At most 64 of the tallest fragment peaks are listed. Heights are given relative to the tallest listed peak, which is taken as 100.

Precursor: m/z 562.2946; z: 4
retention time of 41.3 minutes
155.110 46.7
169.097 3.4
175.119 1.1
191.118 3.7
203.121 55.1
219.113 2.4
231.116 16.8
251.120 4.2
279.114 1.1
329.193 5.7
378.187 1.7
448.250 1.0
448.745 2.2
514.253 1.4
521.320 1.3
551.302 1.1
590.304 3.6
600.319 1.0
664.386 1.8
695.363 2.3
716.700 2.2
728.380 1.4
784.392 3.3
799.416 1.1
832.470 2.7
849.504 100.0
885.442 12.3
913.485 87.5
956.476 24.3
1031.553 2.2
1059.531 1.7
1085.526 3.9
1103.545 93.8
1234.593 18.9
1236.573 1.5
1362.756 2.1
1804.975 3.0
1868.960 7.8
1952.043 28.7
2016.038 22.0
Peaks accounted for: 175.119 (y1+); 329.193 (y3+); 1868.960 (y17+); 2016.038 (y18+); 231.116 (b2+); 378.187 (b3+); 728.380 (y6-NH3+); 799.416 (y7-NH3+); 849.504 (y8-CH4SO+); 448.745 (y8-NH3++); 1804.975 (y17-CH4SO+); 1952.043 (y18-CH4SO+); 203.121 (a2+); 514.253 (internal PSTLD)
Proposed sequence: VMFATNRPSTLDPALM(+15.99)RPGR (strong)
Mods: oxidation on M16 | Molecular formula: C96H160N30O28S2 | Monoisotopic mass: 2245.1460 Da | Precursor error: +1.5 ppm | Intensity explained: 43% | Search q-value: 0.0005 | Protein: 26S proteasome regulatory subunit 7 homolog (SMACR_00604, A0A8S8ZNW1) | Protein positions: 323-342 | Organism: Sordaria macrospora

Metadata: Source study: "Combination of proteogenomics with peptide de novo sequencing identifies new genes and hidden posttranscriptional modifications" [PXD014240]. This sample is of Sordaria macrospora origin. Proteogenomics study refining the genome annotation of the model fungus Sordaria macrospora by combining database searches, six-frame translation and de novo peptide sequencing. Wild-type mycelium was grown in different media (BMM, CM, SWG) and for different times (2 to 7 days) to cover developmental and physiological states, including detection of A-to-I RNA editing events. Experimental condition: strain: R19027 (wild type); genotype: wild type; genome: PRJNA391581; material: mycelium; time: 7 days; medium: BMM liquid medium; method: trypsin digestion, pH 8. The digesting enzyme was trypsin.